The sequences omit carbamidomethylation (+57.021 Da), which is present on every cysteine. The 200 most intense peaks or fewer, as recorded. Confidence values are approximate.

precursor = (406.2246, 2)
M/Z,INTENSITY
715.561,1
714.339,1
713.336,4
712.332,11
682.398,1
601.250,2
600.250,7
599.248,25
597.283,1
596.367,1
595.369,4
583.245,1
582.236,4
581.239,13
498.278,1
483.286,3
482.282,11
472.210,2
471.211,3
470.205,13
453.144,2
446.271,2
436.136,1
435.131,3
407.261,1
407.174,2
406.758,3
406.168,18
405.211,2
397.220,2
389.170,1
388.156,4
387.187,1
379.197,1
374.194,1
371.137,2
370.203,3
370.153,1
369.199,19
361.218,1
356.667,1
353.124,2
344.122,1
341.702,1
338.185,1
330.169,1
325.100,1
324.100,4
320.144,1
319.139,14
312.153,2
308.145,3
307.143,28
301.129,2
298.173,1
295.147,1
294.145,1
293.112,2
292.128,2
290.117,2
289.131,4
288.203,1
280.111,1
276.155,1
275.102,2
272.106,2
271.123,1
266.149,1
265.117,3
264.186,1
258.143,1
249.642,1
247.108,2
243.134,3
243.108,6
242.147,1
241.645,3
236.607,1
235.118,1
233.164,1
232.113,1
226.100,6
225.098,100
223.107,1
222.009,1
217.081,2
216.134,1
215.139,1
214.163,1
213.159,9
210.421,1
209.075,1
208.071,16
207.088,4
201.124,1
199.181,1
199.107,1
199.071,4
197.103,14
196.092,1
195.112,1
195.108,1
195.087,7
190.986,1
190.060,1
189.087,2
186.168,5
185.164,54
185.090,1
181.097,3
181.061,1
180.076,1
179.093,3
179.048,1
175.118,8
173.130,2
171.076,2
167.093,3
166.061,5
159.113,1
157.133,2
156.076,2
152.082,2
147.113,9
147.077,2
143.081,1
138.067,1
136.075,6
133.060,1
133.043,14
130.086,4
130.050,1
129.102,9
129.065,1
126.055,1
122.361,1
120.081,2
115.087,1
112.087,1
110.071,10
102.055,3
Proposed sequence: ESLLGHR
Confidence in the match: 90%
PTMs: none | Theoretical neutral mass: 810.4348 Da | Precursor mass error: -0.2 ppm | Bond coverage: 5 of 6 | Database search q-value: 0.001 | Precursor neutral mass: 810.435 Da | Order taken from the database: G5-H6
Ions assigned: 175.118 (y1); 369.199 (y3); 482.282 (y4); 241.645 (y4++); 595.369 (y5); 682.398 (y6); 341.702 (y6++); 217.081 (b2); 330.169 (b3); 295.147 (y2-NH3); 199.071 (b2-H2O); 312.153 (b3-H2O); 102.055 (a1); 189.087 (a2); 397.220 (parent-H2O++); 110.071 (imm H); 112.087 (imm R-NH3); 242.147 (y4++ 13C); 370.203 (y3 13C); 483.286 (y4 13C); 596.367 (y5 13C)

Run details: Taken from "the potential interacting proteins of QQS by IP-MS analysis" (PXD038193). The sample material stems from Arabidopsis thaliana. Sample conditions: material: anthers; time: flower stage 12-15; genotype: QQS overexpression (35S:QQS-Flag); extract: anti-FLAG immunoprecipitation. For digestion, trypsin was used. The measurements used LTQ as the mass spectrometer and HCD for fragmentation.